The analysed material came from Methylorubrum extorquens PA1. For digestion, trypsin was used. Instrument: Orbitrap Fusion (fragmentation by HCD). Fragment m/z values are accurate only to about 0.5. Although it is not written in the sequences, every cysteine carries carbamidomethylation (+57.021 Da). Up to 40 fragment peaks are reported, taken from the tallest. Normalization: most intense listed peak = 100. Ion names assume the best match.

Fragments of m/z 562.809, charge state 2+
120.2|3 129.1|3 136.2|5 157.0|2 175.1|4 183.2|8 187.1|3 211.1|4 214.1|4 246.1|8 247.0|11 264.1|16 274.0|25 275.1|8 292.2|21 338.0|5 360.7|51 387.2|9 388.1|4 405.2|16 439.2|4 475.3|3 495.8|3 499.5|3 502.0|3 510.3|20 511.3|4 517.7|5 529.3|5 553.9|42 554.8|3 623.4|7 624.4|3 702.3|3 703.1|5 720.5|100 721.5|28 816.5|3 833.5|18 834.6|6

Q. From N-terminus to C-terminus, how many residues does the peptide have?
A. The peptide has 9 residues.

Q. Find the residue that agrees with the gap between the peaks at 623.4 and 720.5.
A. Subtraction gives 97.1, which matches the residue mass of proline (P) (97.1).

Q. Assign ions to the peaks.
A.
| m/z | ion |
|---|---|
| 175.1 | y1+ |
| 439.2 | y3+ |
| 510.3 | y4+ |
| 623.4 | y5+ |
| 720.5 | y6+ |
| 360.7 | y6++ |
| 833.5 | y7+ |
| 292.2 | b2+ |
| 405.2 | b3+ |
| 247.0 | y4-H2O++ |
| 816.5 | y7-NH3+ |
| 274.0 | b2-H2O+ |
| 387.2 | b3-H2O+ |
| 264.1 | a2+ |
| 553.9 | parent-H2O++ |
| 136.2 | immonium Y |
| 511.3 | y4+ isotope |
| 624.4 | y5+ isotope |
| 721.5 | y6+ isotope |
| 834.6 | y7+ isotope |

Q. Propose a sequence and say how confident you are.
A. QYIPLATYR - 99%

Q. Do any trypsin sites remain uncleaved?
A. No.

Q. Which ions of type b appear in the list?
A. b2 and b3.